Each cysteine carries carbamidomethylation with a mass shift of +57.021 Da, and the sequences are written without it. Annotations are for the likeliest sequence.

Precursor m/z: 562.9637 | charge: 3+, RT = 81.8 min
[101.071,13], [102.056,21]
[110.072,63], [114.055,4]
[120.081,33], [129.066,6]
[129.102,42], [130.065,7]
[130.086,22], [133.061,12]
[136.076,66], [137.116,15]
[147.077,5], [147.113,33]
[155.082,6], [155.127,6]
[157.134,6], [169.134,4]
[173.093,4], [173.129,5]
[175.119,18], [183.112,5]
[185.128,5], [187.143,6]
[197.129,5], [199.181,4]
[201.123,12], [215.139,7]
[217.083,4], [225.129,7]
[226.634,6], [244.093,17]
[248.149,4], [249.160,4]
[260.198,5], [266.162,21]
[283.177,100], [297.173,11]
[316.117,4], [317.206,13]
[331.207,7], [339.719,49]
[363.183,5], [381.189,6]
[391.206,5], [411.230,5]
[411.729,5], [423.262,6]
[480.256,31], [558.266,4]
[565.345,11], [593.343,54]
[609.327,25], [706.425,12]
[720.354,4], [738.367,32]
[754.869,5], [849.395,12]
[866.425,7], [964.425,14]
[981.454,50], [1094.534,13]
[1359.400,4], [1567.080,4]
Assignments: y1 at 147.11, y2 at 260.20, y3 at 423.26, y5 at 609.33, y6 at 738.37, y7 at 866.43, y8 at 981.45, y9 at 1094.53, b2 at 266.16, b3 at 381.19, b4 at 480.26, b5 at 593.34, b5++ at 297.17, b6 at 706.43, b7++ at 411.23, y1-H2O at 129.10, y1-NH3 at 130.09, y6-H2O at 720.35, y7-NH3 at 849.40, y8-NH3 at 964.43, b2-H2O at 248.15, b3-H2O at 363.18, a5 at 565.35, N[Deamidated]Q internal at 244.09, immonium Q at 101.07, immonium E at 102.06, immonium H at 110.07, immonium Y at 136.08
Peptide candidates:
#1 HKDVIIN[Deamidated]QEGEYIK (almost certain, 98%)
Modified residues: deamidation on N7
Share of listed intensity explained: 60%
Bonds covered: 11 of 13
Order taken from the database: H1-K2, G10-E11

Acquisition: Sample: Homo sapiens. Sample details: material: formalin-fixed paraffin-embedded tumor tissue; clinical group: diffuse large B-cell lymphoma; mixed: patient tumor and super-SILAC cell line standard; extract: tryptic peptides, strong anion exchange fractionation. Proteins were cut into peptides with trypsin. The technique used to fragment the peptides was HCD.